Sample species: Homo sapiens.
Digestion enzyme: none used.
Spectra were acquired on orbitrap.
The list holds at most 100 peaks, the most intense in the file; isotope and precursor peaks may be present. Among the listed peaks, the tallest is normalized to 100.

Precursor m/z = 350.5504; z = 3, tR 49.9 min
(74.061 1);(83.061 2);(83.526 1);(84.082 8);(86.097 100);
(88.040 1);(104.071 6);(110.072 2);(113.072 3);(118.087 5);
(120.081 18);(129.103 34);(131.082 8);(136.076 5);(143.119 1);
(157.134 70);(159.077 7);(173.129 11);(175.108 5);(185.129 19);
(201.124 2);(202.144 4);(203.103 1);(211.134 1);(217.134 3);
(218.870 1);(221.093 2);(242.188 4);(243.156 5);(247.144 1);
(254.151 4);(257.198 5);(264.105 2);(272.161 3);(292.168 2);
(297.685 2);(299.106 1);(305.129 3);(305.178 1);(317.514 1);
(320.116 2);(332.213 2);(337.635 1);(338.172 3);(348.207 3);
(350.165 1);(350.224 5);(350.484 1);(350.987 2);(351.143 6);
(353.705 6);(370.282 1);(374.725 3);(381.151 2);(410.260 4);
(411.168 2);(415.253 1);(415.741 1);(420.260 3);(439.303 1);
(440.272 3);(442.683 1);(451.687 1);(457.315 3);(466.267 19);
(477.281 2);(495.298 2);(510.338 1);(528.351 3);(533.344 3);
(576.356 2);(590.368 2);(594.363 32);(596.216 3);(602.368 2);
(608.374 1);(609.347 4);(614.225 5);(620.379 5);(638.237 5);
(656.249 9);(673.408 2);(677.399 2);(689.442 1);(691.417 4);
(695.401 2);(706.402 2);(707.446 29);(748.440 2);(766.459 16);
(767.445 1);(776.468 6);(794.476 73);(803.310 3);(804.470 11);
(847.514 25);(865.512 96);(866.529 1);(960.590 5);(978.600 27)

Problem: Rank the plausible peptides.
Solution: ALASLKKYGV 0.99

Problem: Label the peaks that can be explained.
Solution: 84.082 = immonium K-17, 86.097 = immonium L/I, 118.087 = y1, 131.082 = int. AS-28, 136.076 = immonium Y, 157.134 = a2, 159.077 = int. AS, 173.129 = int. SL-28, 175.108 = y2, 185.129 = b2, 201.124 = int. SL, 221.093 = int. YG, 242.188 = int. LK, 254.151 = int. LAS-18, 257.198 = int. KK, 272.161 = int. LAS, 292.168 = int. KY, 297.685 = y5(2+), 338.172 = y3, 370.282 = int. LKK, 420.260 = int. KKY, 457.315 = int. SLKK, 466.267 = y4, 477.281 = int. KKYG, 533.344 = int. LKKY, 594.363 = y5, 707.446 = y6, 776.468 = y7-18, 794.476 = y7, 847.514 = y8-18, 865.512 = y8, 960.590 = y9-18, 978.600 = y9